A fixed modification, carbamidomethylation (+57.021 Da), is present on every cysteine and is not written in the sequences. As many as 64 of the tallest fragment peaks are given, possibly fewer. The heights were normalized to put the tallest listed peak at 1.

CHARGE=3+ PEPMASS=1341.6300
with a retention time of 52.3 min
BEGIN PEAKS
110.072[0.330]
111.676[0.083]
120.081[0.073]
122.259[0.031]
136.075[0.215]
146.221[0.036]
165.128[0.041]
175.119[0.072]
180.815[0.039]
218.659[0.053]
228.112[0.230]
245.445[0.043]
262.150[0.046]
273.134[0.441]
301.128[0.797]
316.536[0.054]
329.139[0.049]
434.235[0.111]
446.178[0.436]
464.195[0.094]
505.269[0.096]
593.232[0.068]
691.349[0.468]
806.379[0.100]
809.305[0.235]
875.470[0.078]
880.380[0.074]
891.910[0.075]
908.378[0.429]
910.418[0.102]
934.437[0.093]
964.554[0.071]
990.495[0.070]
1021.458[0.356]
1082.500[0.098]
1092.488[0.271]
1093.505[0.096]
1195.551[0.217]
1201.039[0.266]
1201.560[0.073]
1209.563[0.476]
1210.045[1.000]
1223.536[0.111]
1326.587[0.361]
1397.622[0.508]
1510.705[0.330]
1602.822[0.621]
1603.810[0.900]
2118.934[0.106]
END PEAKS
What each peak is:
110.072: imm H
120.081: imm F
136.075: imm Y
175.119: y1
262.150: y2
434.235: y4
464.195: HYY internal
505.269: y5
593.232: HYYE internal
691.349: y6
806.379: y7
934.437: y8
1195.551: y10
1201.039: y20-NH3++
1326.587: y11
1397.622: y12
1510.705: y13
Candidates, best first:
- DGSLELLESFSADIKHYYESEVLAMNFQDWATASR	probable
Mods: none
Molecular formula: C179H264N44O60S
Calculated mass: 4021.8680 Da
Precursor mass error: +0.0 ppm
Matched intensity: 31%
Cleavages seen: 11 of 34
Precursor neutral mass: 4021.868 Da

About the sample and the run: Derived from Homo sapiens. The experiment used HCD for fragmentation.